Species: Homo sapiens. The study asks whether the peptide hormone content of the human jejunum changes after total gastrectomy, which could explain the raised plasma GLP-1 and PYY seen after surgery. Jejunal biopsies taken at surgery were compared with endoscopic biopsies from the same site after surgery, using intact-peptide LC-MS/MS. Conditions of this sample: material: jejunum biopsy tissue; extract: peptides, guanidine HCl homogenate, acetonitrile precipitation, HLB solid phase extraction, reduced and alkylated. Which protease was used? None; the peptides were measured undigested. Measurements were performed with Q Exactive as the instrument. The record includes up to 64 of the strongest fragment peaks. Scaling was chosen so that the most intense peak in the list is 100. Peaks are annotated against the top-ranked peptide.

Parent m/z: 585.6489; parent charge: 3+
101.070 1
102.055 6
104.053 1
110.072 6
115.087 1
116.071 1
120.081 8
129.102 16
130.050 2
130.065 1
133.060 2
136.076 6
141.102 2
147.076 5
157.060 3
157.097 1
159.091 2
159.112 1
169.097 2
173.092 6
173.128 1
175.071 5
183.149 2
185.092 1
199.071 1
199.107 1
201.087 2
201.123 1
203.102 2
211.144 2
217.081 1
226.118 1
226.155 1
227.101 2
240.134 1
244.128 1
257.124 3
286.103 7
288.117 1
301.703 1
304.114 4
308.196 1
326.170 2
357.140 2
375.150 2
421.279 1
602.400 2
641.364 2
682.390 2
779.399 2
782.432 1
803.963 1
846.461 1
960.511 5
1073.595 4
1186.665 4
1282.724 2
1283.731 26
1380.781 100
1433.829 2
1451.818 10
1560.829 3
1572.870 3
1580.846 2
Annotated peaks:
mz,ion
102.055,imm(E)
141.102,int AP-CO
147.076,a2
157.060,b2-H2O
169.097,int AP
173.092,int EA-CO
175.071,b2
183.149,int PL-CO
199.071,int SE-H2O
201.087,int EA
201.123,y2-H2O
211.144,int PL
217.081,int SE
286.103,b3-H2O
288.117,int SEA
301.703,y5^2
304.114,b3
308.196,int PPL
357.140,b4-H2O
375.150,b4
421.279,int PPLI
602.400,y5
682.390,y12-NH3^2
846.461,y7
960.511,y8
1073.595,y9
1283.731,y11
1380.781,y12
1451.818,y13
Top hit: SSEAPPLINEDVKRTV (99%)
Chemical formula: C75H127N21O27 | Bond coverage: 8 of 15 | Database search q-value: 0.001 | Protein: Dolichyl-diphosphooligosaccharide--protein glycosyltransferase subunit 1 (RPN1, P04843) | Residues the ladder does not order: P6-L7, E10-D11, V12-V16